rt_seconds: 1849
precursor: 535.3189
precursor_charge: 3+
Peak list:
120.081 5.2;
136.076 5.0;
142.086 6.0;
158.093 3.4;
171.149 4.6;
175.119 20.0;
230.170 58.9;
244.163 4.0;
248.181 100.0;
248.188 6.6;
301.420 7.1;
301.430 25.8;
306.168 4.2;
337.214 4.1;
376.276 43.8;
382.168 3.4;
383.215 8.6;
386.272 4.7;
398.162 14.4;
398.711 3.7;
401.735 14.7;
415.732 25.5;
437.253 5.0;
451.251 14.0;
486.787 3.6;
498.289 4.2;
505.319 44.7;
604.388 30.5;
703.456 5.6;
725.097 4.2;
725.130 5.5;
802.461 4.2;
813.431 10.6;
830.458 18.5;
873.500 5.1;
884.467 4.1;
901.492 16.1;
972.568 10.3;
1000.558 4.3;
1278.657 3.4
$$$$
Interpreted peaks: 230.170: whole tag | 376.276: y1 | 386.272: b1 | 415.732: b5(2+) | 451.251: b6(2+) | 486.787: y7-H2O(2+) | 498.289: b2-NH3 | 505.319: y2 | 604.388: y3 | 703.456: y4 | 802.461: a5 | 813.431: b5-NH3 | 830.458: b5 | 873.500: a6 | 884.467: b6-NH3 | 901.492: b6 | 972.568: a7 | 1000.558: b7
Best hit: (tmt)-REVSEAVVEK(tmt)
ID confidence: confident, 99%
Modifications: a TMT 6/10/11-plex tag on the N-terminus and a TMT 6/10/11-plex tag on K10
Explained intensity: 54%
Cleavages seen: 6 of 9
From protein: Basement membrane-specific heparan sulfate proteoglycan core protein (Hspg2, Q05793)
Taxon: Mus musculus
Order not fixed by the main ion series: E2-E5

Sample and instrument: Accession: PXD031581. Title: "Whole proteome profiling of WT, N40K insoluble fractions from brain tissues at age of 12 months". Taxon: Mus musculus. Conditions of this sample: run type: fraction series; material: hippocampus; time: 12 months of age; extract: RIPA-insoluble fraction (8 M urea, 2% SDS); tmt mix: wild type and N40K transgenic; fraction: 32. The peptides come from proteins digested with trypsin. Acquisition details: instrument Q Exactive HF, fragmentation HCD.